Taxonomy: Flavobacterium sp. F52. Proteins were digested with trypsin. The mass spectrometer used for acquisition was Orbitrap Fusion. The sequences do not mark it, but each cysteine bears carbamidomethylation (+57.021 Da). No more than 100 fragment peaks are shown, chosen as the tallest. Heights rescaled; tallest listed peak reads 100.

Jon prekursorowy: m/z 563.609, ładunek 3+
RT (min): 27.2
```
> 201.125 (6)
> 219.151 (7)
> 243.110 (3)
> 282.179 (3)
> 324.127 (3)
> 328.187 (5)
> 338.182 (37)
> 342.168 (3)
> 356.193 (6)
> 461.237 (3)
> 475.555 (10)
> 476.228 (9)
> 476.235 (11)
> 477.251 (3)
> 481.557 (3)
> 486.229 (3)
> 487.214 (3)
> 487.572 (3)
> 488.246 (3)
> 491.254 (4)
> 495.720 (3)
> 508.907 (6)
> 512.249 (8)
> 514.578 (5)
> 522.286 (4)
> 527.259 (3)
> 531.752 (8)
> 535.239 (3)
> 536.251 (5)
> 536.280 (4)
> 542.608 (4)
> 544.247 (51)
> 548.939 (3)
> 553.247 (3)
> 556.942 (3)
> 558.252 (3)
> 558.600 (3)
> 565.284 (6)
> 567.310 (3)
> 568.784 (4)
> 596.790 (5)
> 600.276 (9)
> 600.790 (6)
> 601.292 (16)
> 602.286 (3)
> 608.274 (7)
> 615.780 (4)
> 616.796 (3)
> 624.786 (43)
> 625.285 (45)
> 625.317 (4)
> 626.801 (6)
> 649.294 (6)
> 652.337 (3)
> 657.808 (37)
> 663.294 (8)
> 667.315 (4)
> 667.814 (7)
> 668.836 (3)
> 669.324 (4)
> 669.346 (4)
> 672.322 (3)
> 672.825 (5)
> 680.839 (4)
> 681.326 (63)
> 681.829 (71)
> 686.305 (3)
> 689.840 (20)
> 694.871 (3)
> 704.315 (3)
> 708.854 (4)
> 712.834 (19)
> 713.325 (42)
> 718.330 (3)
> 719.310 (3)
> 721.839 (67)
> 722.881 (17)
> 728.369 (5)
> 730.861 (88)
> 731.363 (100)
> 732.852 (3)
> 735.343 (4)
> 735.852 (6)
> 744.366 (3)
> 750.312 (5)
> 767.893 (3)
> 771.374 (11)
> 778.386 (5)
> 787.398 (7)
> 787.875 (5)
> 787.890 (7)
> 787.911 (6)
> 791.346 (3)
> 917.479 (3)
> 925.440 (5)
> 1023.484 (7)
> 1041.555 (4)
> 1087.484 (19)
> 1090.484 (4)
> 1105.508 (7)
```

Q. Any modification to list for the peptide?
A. Yes, modified as follows: oxidation on M7.

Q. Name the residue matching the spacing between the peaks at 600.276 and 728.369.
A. With a residue mass of 128.095, lysine (K) matches the gap of 128.093.

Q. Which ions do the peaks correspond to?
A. [(338.182, "y_2"), (600.276, "y_4"), (728.369, "y_5"), (495.720, "y_7(2+)"), (1087.484, "y_8"), (544.247, "y_8(2+)"), (600.790, "y_9(2+)"), (657.808, "y_10(2+)"), (721.839, "y_11(2+)"), (771.374, "y_12(2+)"), (1023.484, "y_8-CH4SO"), (512.249, "y_8-CH4SO(2+)"), (535.239, "y_8-H2O(2+)"), (649.294, "y_10-NH3(2+)"), (689.840, "y_11-CH4SO(2+)"), (712.834, "y_11-H2O(2+)"), (713.325, "y_11-NH3(2+)"), (667.315, "b_11-H2O(2+)"), (219.151, "a_2"), (356.193, "int QNI"), (750.312, "int PM[+15.9949]DKFD"), (667.814, "b_11-H2O(2+)+i")]

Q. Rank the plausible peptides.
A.
  FVQNIPM[+15.9949]DKFDYR	confident, 99%

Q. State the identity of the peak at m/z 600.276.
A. The peak at m/z 600.276 is the ion y_4, which here means the last 4 residues (FDYR), charge 1+.

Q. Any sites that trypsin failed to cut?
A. Cleavage was missed after K9, for a total of 1.

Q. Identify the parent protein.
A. DinB superfamily protein (BB050_03718, A0AAC9D381, Flavobacterium anhuiense), residues 41 to 53 (shared; other genes: 2).

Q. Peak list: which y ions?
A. y2, y4, y5, y7, y8, y9, y10, y11 and y12.